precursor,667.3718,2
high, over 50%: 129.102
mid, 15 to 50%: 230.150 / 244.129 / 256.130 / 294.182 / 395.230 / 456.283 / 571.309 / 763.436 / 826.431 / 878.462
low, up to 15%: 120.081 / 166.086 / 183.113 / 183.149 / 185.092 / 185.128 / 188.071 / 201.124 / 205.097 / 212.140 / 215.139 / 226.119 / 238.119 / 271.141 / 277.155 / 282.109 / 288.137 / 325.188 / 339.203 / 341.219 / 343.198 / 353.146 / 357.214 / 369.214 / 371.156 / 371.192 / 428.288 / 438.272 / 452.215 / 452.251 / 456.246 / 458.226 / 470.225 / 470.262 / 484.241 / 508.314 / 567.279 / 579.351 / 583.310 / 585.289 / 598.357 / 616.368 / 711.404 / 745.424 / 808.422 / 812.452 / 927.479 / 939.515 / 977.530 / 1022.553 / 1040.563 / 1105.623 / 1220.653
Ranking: {"LDKVDPSAITKF": 0.99}
Explained intensity: 65% | Cleavages seen: 10 of 11 | Species: Caenorhabditis elegans | Measured neutral mass: 1332.729 Da | Residues whose order the peaks leave open: P6-S7
Identified fragments: 120.081 = Imm-F, 166.086 = y1, 185.092 = int PS, 185.128 = int AI, 201.124 = a2, 212.140 = int TK-H2O, 215.139 = int IT, 230.150 = int TK, 238.119 = int PSA-H2O, 244.129 = int DK, 256.130 = int PSA, 277.155 = y2-NH3, 294.182 = y2, 339.203 = b3-H2O, 343.198 = int DKV, 357.214 = b3, 369.214 = int PSAI, 371.156 = int DPSA, 395.230 = y3, 428.288 = a4, 438.272 = b4-H2O, 456.283 = b4, 458.226 = int DKVD, 470.262 = b9^2+, 508.314 = y4, 571.309 = b5, 579.351 = y5, 598.357 = int PSAITK, 745.424 = y7-H2O, 763.436 = y7, 808.422 = b8-H2O, 826.431 = b8, 878.462 = y8, 939.515 = b9, 977.530 = y9, 1022.553 = b10-H2O, 1040.563 = b10, 1105.623 = y10, 1220.653 = y11

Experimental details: The sample originates from Caenorhabditis elegans. Conditions of this sample: strain: syp-4::ha(ie29); gfp::cosa-1(meIs8); genotype: HA-tagged SYP-4, GFP-tagged COSA-1; material: meiotic nuclei from germline; time: young adult (48 hours after L1); medium: peptone-enriched nematode growth medium with E. coli OP50; treatment: bait: anti-HA antibody (SYP-4::HA); extract: anti-HA immunoprecipitation, in-gel digestion. Digest: chymotrypsin.